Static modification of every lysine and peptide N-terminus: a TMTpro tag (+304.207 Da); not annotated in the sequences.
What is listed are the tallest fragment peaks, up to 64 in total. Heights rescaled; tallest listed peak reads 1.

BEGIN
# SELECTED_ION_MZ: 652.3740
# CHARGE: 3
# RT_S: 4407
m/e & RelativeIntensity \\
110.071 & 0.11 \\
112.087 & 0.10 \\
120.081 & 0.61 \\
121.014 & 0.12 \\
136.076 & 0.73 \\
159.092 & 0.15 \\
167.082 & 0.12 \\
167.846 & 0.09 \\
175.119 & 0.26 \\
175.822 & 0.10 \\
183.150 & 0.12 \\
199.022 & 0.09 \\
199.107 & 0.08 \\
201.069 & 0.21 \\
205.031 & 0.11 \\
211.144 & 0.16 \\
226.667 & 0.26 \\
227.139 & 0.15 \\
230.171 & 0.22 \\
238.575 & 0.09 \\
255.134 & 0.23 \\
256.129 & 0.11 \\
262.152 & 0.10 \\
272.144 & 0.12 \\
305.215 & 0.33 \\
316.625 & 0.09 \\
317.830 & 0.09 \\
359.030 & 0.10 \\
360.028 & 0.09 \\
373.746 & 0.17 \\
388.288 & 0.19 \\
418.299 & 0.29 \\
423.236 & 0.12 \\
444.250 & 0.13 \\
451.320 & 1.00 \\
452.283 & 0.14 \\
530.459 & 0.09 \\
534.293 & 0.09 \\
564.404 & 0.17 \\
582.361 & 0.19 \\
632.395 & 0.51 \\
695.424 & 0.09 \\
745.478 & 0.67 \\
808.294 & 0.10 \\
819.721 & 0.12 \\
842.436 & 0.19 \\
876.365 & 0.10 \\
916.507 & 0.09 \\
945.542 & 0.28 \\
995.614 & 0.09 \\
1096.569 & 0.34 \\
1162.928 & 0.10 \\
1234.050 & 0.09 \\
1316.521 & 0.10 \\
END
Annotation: 305.215 whole tag, 418.299 b1+, 451.320 y1+, 564.404 y2+, 632.395 b3+, 745.478 b4+, 945.542 b6+, 1096.569 y7-NH3+
Top hit: LVDLPCVMESLK
Estimated confidence: 0.99
Chemical formula: C75[13C]14H153N15[15N]4O24S2 | Matched intensity: 34% | From protein: Transcription initiation factor TFIID subunit 7 (TAF7, Q15545) | Species: Homo sapiens | Measured neutral mass: 1954.100 Da

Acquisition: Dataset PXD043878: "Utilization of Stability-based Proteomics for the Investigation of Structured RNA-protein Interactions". The specimen is from Homo sapiens. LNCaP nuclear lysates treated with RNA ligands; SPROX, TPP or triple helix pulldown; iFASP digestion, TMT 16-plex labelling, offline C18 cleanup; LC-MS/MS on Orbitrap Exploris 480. Conditions of this sample: strain: LNCaP; material: nuclear lysate. Protease for the digest: trypsin. Mass spectrometer Orbitrap Exploris 480, fragmentation HCD.